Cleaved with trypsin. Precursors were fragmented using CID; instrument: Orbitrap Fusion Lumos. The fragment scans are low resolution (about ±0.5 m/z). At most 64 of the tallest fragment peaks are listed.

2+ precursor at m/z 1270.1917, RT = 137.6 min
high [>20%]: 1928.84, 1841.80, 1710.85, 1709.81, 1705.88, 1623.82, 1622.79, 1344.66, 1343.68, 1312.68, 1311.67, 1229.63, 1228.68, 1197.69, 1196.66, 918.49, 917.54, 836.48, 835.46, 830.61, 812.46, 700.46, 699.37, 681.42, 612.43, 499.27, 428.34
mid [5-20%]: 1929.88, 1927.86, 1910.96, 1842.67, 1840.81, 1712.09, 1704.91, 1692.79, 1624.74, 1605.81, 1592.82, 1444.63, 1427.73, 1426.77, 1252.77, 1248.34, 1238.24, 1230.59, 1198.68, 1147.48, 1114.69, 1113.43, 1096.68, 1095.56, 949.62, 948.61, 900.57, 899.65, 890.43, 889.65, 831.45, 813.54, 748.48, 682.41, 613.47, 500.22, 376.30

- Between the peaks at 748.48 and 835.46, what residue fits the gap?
  The gap amounts to 86.98; the matching residue is serine (S) at residue mass 87.03.

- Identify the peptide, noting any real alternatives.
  {"(+229.16)-VVALSMSPVDDTFISGSLDK(+229.16)": "99%"}

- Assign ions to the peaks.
  376.30 is y1 | 748.48 is y5 | 835.46 is y6 | 948.61 is y7 | 1196.66 is y9 | 1311.67 is y10 | 1622.79 is y13 | 1709.81 is y14 | 1840.81 is y15 | 1927.86 is y16 | 428.34 is b2 | 499.27 is b3 | 612.43 is b4 | 699.37 is b5 | 830.61 is b6 | 917.54 is b7 | 1228.68 is b10 | 1343.68 is b11 | 1444.63 is b12 | 1704.91 is b14 | 1605.81 is y13-NH3 | 1692.79 is y14-NH3 | 1910.96 is y16-NH3 | 681.42 is b5-H2O | 899.65 is b7-H2O | 889.65 is a7 | 1095.56 is y8 or b9-H2O | 1426.77 is y11 or b12-H2O | 500.22 is b3 13C | 613.47 is b4 13C | 831.45 is b6 13C | 836.48 is y6 13C | 900.57 is b7-H2O 13C | 918.49 is b7 13C | 949.62 is y7 13C | 1197.69 is y9 13C | 1229.63 is b10 13C | 1312.68 is y10 13C

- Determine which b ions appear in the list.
  b2, b3, b4, b5, b6, b7, b10, b11, b12 and b14.

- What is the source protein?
  WD repeat-containing protein 82 (WDR82, Q6UXN9), residues 110 to 129.

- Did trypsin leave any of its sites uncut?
  No missed sites.